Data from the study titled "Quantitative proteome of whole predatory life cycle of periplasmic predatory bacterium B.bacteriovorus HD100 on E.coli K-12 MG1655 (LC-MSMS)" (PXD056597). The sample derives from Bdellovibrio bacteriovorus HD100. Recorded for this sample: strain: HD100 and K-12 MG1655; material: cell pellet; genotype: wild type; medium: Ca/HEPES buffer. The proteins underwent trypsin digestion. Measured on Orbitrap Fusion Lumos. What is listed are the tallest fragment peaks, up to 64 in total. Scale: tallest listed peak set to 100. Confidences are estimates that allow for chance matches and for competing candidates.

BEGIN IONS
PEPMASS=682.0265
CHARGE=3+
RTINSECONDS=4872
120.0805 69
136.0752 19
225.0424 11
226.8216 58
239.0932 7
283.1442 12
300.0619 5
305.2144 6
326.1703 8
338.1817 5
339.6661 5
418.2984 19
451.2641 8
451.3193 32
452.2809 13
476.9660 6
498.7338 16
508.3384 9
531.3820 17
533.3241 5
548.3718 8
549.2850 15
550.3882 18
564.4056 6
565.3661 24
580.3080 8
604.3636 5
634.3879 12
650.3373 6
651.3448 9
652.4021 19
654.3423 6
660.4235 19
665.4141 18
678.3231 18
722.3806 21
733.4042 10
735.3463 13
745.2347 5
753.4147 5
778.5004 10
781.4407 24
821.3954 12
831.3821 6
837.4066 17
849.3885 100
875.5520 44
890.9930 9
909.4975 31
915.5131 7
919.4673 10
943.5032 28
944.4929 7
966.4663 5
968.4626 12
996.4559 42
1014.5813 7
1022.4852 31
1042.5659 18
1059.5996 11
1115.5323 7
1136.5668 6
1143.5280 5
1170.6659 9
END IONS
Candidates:
1) [+304.2071]-FLSEQIGQDAAEIYR: 0.99
Modified residues: a TMTpro tag on the N-terminus
Chemical formula: C85[13C]7H143N21[15N]2O29
Mass error: -1.0 ppm
Share of listed intensity explained: 30%
Neutral mass: 2043.058 Da
Peak labels: 338.1817: y2; 451.2641: y3; 580.3080: y4; 651.3448: y5; 722.3806: y6; 837.4066: y7; 1022.4852: y9; 452.2809: b1; 565.3661: b2; 652.4021: b3; 781.4407: b4; 909.4975: b5; 634.3879: b3-H2O; 120.0805: immonium F; 136.0752: immonium Y; 305.2144: cleaved tag